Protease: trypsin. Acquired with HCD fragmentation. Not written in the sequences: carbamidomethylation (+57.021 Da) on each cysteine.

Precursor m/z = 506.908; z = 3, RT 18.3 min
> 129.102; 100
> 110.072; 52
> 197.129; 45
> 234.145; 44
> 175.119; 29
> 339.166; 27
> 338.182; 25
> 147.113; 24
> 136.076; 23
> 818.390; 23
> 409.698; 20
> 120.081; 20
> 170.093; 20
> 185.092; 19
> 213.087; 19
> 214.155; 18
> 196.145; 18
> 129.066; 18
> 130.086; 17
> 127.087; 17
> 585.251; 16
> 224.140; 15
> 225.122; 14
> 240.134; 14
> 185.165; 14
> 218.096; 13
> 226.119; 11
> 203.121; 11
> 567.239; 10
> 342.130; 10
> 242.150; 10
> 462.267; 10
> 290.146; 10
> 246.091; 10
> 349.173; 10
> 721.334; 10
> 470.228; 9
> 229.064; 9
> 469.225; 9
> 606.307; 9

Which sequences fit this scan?
QLNMVDPDEKDSK
How sure: confident

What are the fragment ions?
129.102 = y1-H2O+ | 130.086 = y1-NH3+ | 147.113 = y1+ | 214.155 = a2+ | 224.140 = b2-H2O+ | 225.122 = b2-NH3+ | 234.145 = y2+ | 242.150 = b2+ | 338.182 = b3-H2O+ | 339.166 = b3-NH3+ | 342.130 = internal-PDE | 349.173 = y3+ | 409.698 = y7++ | 469.225 = b4-H2O+ | 470.228 = internal-PDEK | 585.251 = internal-PDEKD | 606.307 = y5+ | 721.334 = y6+ | 818.390 = y7+

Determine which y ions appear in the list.
y1, y2, y3, y5, y6 and y7.

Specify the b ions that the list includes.
b2.

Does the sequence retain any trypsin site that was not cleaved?
1 missed, following K10.

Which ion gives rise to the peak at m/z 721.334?
The ion at m/z 721.334 is y6+, corresponding to the last 6 residues (DEKDSK), charge 1+.